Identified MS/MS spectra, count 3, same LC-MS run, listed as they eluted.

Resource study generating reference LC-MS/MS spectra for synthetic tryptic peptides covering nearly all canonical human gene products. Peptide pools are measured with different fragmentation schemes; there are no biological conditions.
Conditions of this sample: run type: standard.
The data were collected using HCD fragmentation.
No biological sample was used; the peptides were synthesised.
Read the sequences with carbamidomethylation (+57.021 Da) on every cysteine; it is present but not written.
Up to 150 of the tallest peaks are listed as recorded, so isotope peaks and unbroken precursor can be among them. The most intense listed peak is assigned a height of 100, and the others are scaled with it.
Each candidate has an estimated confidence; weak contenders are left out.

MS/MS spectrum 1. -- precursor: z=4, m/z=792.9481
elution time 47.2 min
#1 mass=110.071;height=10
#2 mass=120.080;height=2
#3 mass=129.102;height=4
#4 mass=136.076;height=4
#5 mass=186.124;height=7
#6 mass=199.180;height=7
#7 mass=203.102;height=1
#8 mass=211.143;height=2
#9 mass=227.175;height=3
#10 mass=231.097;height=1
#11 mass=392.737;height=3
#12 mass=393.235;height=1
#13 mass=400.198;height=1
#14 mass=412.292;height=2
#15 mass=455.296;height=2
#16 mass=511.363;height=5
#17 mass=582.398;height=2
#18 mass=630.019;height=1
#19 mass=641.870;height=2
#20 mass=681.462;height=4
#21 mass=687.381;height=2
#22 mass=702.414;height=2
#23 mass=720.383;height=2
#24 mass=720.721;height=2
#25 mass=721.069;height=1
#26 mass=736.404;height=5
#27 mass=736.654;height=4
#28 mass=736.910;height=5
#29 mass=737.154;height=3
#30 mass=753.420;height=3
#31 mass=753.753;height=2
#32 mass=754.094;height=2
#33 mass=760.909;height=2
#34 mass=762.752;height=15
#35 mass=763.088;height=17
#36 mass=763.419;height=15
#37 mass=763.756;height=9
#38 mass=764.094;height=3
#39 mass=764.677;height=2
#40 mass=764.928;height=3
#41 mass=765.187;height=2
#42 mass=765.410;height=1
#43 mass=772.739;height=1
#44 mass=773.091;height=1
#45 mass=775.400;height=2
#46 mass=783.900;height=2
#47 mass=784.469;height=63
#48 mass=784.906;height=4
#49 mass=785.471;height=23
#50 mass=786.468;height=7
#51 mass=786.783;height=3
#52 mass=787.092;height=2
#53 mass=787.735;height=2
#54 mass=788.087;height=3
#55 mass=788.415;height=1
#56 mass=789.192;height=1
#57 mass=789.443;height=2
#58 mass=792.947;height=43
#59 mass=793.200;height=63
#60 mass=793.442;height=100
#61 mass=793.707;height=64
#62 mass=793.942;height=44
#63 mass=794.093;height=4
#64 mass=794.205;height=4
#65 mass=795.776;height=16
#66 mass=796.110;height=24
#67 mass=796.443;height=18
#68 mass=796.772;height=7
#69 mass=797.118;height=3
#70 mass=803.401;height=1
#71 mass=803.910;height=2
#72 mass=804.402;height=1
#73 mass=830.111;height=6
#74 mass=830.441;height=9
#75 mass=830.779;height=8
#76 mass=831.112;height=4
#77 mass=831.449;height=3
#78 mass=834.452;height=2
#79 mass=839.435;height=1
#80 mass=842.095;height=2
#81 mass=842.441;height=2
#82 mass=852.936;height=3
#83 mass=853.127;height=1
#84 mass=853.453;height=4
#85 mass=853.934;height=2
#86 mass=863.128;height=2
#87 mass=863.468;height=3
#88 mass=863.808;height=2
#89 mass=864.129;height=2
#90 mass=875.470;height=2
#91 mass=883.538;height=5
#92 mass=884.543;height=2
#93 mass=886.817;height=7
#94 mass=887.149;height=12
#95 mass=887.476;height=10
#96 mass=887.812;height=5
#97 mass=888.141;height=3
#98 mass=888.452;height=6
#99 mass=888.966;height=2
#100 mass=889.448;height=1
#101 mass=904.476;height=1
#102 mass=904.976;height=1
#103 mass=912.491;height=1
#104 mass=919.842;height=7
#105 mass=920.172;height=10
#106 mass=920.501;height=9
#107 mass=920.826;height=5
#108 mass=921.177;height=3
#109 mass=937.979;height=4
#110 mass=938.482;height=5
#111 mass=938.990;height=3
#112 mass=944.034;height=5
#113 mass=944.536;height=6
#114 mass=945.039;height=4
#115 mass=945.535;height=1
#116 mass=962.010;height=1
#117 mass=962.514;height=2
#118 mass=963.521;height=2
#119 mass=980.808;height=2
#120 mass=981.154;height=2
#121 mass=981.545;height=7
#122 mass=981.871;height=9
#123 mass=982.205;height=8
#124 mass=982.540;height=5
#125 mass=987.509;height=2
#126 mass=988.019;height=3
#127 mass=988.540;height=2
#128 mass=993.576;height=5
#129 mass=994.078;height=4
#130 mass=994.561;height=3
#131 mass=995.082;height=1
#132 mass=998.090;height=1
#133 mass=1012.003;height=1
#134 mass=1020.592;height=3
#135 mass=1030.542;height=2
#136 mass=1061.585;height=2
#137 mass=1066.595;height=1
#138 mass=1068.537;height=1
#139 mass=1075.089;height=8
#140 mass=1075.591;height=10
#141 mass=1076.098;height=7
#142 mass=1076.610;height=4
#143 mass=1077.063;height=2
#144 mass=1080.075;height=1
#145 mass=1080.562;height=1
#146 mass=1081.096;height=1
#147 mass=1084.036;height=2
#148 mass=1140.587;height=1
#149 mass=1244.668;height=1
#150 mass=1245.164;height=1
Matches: {"LIGKVAVPCPRPEQLLDVYHVPGSLLAAR": "probable"}
Theoretical neutral mass: 3167.7641 Da
Precursor mass error: -0.3 ppm
Neutral mass: 3167.763 Da
Annotated peaks: H immonium = 110.071, Y immonium = 136.076, internal GK = 186.124, a2 = 199.180, b2 = 227.175, y8++ = 392.737, internal VYH = 400.198, b4 = 412.292, b5 = 511.363, b6 = 582.398, y12++ = 641.870, b7 = 681.462, y27++++ = 736.404, y27++++ M+1 = 736.654, y27++++ M+2 = 736.910, b20+++ = 762.752, b20+++ M+1 = 763.088, b20+++ M+2 = 763.419, b20+++ M+3 = 763.756, y28++++ = 764.677, b14-NH3++ = 764.928, y8 = 784.469, y8 M+1 = 785.471, y8 M+2 = 786.468, precursor++++ = 792.947, precursor++++ M+1 = 793.200, b21+++ = 795.776, b21+++ M+1 = 796.110, b21+++ M+2 = 796.443, b21+++ M+3 = 796.772, y22+++ = 830.111, y22+++ M+1 = 830.441, y22+++ M+2 = 830.779, y22+++ M+3 = 831.112, y23+++ = 863.128, y23+++ M+1 = 863.468, y23+++ M+2 = 863.808, y9 = 883.538, y9 M+1 = 884.543, y24+++ = 886.817, y24+++ M+1 = 887.149, y24+++ M+2 = 887.476, y24+++ M+3 = 887.812, y25+++ = 919.842, y25+++ M+1 = 920.172, y25+++ M+2 = 920.501, b17++ = 944.034, b17++ M+1 = 944.536, b17++ M+2 = 945.039, b17++ M+3 = 945.535, y26+++ = 962.514, y27+++ = 981.545, y27+++ M+1 = 981.871, y27+++ M+2 = 982.205, y27+++ M+3 = 982.540, b18++ = 993.576, b18++ M+1 = 994.078, y10 = 1020.592, b19-NH3++ = 1066.595, b19++ = 1075.089, b19++ M+1 = 1075.591, b19++ M+2 = 1076.098, y22++ = 1244.668, y22++ M+1 = 1245.164

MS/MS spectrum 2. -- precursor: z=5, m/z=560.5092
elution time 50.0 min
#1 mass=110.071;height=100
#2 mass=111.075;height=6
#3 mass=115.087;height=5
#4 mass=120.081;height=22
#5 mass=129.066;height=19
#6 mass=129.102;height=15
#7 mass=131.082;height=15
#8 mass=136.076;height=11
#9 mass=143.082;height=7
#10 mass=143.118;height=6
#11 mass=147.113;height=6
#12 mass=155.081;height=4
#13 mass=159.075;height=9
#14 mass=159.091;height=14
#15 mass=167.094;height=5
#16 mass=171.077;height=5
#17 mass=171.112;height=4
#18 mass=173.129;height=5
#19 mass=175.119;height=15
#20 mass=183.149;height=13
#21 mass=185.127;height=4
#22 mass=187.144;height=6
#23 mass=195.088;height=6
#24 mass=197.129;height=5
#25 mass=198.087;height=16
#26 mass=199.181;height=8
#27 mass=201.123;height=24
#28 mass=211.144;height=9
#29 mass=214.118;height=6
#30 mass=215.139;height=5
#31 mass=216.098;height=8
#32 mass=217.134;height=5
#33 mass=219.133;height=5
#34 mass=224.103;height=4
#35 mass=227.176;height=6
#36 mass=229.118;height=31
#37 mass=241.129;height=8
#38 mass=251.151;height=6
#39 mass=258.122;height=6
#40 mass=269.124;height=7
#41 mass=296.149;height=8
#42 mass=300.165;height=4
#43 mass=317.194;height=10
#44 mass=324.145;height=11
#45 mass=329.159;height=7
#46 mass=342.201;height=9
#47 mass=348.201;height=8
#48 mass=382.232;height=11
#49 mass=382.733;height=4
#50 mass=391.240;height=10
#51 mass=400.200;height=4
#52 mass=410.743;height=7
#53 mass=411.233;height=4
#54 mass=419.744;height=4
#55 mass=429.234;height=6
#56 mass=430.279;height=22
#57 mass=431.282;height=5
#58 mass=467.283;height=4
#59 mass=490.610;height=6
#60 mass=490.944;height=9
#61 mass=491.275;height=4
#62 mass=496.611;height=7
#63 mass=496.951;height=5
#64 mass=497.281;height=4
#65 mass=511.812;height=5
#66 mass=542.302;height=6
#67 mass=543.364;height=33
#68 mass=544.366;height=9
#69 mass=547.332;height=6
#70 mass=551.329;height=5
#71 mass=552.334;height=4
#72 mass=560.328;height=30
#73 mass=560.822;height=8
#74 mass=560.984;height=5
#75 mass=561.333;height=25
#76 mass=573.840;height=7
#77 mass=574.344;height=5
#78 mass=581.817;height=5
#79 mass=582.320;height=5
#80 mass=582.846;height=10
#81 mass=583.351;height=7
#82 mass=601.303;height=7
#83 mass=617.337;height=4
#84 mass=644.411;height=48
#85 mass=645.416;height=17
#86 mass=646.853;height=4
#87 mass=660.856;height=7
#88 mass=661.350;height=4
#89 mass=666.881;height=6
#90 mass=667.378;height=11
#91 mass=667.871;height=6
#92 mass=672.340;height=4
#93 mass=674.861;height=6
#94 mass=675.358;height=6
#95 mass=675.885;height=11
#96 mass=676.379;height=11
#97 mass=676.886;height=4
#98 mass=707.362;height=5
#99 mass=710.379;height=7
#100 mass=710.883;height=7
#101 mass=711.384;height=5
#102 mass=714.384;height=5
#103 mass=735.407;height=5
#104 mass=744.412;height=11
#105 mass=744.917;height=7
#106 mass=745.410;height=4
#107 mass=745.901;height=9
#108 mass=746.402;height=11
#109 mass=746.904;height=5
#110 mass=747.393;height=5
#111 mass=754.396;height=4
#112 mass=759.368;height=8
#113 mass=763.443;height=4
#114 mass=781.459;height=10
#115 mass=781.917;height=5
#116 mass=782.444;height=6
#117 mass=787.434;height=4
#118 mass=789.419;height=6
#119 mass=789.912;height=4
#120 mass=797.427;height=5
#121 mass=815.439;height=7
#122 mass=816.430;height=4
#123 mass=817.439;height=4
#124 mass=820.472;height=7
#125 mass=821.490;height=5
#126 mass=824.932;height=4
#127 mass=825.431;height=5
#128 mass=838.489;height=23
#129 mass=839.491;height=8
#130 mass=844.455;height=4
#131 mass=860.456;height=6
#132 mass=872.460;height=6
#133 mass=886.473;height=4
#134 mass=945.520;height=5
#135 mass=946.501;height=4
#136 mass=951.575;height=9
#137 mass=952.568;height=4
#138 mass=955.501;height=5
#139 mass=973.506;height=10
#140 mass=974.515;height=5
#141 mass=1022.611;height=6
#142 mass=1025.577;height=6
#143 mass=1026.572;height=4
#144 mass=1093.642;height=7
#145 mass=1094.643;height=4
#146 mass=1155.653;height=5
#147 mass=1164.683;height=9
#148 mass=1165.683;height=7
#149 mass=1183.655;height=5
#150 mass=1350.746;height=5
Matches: {"GASAAARSGTGLTPLHWAAALGHTLLAAR": "secure"}
Theoretical neutral mass: 2797.5100 Da
Precursor mass error: -0.1 ppm
Neutral mass: 2797.510 Da
Annotated peaks: H immonium = 110.071, H immonium M+1 = 111.075, internal AA-CO = 115.087, b2 = 129.066, internal AS-CO = 131.082, internal AA = 143.082, internal GL-CO = 143.118, internal AS = 159.075, W immonium = 159.091, internal GH-CO = 167.094, internal GL = 171.112, y1 = 175.119, internal PL-CO = 183.149, internal AL = 185.127, internal LT-CO = 187.144, internal GH = 195.088, internal LT-H2O = 197.129, b3-H2O = 198.087, internal LL-CO = 199.181, internal PL = 211.144, internal AAA = 214.118, internal LT = 215.139, b3 = 216.098, internal LL = 227.176, internal LH = 251.151, internal WA = 258.122, b4-H2O = 269.124, internal HW-CO = 296.149, y3-NH3 = 300.165, y3 = 317.194, internal HW = 324.145, internal WAA = 329.159, internal PLH = 348.201, y7-H2O++ = 382.232, y7-H2O++ M+1 = 382.733, y7++ = 391.240, internal WAAA = 400.200, y8-H2O++ = 410.743, y8-NH3++ = 411.233, y8++ = 419.744, y4 = 430.279, y4 M+1 = 431.282, y9-H2O++ = 467.283, y14+++ = 496.611, y10++ = 511.812, y5 = 543.364, y5 M+1 = 544.366, y11++ = 547.332, y12-H2O++ = 573.840, y12-H2O++ M+1 = 574.344, y12++ = 582.846, y12++ M+1 = 583.351, y6 = 644.411, y6 M+1 = 645.416, y13-H2O++ = 666.881, y13-NH3++ = 667.378, b8 = 672.340, y13++ = 675.885, y14-H2O++ = 735.407, y14++ = 744.412, y14++ M+1 = 744.917, y7 = 781.459, y8-H2O = 820.472, y8 = 838.489, y8 M+1 = 839.491, y9 = 951.575, y10 = 1022.611, y11 = 1093.642, y11 M+1 = 1094.643, y12 = 1164.683, y12 M+1 = 1165.683, y13 = 1350.746

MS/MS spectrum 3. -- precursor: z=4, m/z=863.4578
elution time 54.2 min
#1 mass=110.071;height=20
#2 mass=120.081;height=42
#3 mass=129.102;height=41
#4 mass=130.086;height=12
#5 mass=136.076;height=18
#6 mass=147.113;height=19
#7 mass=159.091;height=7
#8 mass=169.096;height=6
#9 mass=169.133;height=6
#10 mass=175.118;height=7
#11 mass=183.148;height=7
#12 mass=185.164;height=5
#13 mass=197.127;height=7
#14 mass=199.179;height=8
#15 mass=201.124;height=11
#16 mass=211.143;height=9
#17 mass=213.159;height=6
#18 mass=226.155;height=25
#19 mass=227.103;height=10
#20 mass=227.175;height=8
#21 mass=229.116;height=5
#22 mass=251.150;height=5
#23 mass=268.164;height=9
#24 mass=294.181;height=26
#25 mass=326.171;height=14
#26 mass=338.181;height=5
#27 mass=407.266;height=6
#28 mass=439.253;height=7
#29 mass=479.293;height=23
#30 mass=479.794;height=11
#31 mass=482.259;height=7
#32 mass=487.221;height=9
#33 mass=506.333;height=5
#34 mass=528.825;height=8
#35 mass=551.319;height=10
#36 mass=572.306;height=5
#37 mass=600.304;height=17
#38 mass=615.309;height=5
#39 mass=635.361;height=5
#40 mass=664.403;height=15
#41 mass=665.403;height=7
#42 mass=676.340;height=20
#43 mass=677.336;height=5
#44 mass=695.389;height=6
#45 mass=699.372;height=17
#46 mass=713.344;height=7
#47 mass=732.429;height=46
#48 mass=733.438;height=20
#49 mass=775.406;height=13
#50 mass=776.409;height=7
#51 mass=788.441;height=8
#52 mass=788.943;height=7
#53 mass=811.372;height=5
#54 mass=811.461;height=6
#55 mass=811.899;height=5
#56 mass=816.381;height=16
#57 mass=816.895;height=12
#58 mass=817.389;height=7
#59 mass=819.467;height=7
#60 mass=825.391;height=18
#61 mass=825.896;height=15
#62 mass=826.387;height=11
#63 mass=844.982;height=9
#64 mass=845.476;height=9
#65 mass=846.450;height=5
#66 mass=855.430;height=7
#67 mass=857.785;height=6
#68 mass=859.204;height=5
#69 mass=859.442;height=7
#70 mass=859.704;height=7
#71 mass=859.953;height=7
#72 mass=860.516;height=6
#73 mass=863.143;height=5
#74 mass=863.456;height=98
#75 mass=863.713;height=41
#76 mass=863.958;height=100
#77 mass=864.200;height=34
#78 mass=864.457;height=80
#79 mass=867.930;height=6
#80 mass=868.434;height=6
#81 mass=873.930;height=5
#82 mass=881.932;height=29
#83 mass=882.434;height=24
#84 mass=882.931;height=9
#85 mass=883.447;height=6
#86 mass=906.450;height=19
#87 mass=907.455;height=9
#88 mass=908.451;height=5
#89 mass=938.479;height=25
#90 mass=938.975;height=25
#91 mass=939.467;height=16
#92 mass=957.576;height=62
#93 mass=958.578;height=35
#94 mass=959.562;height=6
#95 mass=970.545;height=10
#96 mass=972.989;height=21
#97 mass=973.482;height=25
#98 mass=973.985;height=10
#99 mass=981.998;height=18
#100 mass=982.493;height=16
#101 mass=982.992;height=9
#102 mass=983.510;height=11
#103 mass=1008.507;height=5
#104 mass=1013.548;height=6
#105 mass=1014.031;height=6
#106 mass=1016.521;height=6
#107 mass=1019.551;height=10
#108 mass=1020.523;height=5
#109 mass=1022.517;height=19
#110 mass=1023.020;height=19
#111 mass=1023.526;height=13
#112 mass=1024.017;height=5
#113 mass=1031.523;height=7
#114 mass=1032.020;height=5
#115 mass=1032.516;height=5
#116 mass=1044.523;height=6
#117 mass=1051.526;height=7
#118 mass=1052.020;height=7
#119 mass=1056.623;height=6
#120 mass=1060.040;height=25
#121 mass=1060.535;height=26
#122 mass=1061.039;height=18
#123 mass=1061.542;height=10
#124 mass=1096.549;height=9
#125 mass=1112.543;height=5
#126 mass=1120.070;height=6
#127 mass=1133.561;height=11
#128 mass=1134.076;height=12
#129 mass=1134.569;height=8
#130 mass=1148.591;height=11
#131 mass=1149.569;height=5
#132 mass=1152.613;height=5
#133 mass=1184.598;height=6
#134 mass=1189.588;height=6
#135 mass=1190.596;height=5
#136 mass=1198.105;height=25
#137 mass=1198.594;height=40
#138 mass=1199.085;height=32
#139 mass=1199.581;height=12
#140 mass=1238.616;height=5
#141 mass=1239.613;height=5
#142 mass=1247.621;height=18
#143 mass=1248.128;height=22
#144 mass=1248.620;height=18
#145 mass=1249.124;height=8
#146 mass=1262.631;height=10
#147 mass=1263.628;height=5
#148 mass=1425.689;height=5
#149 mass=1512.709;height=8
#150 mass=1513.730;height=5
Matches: {"RLYQDVMLENYSHLLSVGFEVPKPEVIFK": "secure"}
Theoretical neutral mass: 3449.8057 Da
Precursor mass error: -1.1 ppm
Neutral mass: 3449.802 Da
Annotated peaks: H immonium = 110.071, F immonium = 120.081, y1-H2O = 129.102, y1-NH3 = 130.086, Y immonium = 136.076, y1 = 147.113, internal VP-CO = 169.133, internal VI-CO = 185.164, internal VP = 197.127, internal LL-CO = 199.179, internal LS = 201.124, internal VI = 213.159, internal PK = 226.155, internal PE = 227.103, internal LL = 227.175, internal EV = 229.116, internal HL = 251.150, y2 = 294.181, internal EVP = 326.171, internal SHL = 338.181, y3 = 407.266, internal PEVI = 439.253, y8++ = 479.293, y8++ M+1 = 479.794, y4 = 506.333, y9++ = 528.825, internal PKPEV = 551.319, internal PKPEVI = 664.403, internal PKPEVI M+1 = 665.403, b5 = 676.340, y12++ = 695.389, b11++ = 713.344, y6 = 732.429, y6 M+1 = 733.438, b6 = 775.406, b6 M+1 = 776.409, y14++ = 788.441, y14++ M+1 = 788.943, b13-H2O++ = 816.381, b13++ = 825.391, b13++ M+1 = 825.896, y15++ = 844.982, precursor-NH3++++ = 859.204, y7 = 860.516, precursor++++ = 863.456, precursor++++ M+1 = 863.713, precursor++++ M+2 = 863.958, b14++ = 881.932, b14++ M+1 = 882.434, b14++ M+2 = 882.931, b7 = 906.450, b7 M+1 = 907.455, b7 M+2 = 908.451, b15++ = 938.479, b15++ M+1 = 938.975, y8 = 957.576, y8 M+1 = 958.578, b16-H2O++ = 972.989, b16++ = 981.998, b16++ M+1 = 982.493, b16++ M+2 = 982.992, b8 = 1019.551, b17-H2O++ = 1022.517, b17-H2O++ M+1 = 1023.020, b17-H2O++ M+2 = 1023.526, b17++ = 1031.523, b17++ M+1 = 1032.020, b17++ M+2 = 1032.516, b18-NH3++ = 1051.526, b18-NH3++ M+1 = 1052.020, b18++ = 1060.040, b18++ M+1 = 1060.535, b18++ M+2 = 1061.039, b18++ M+3 = 1061.542, b19++ = 1133.561, b9 = 1148.591, b20++ = 1198.105, b21-H2O++ = 1238.616, b21++ = 1247.621, b21++ M+1 = 1248.128, b21++ M+2 = 1248.620, b21++ M+3 = 1249.124, b10 = 1262.631, b10 M+1 = 1263.628, b11 = 1425.689, b12 = 1512.709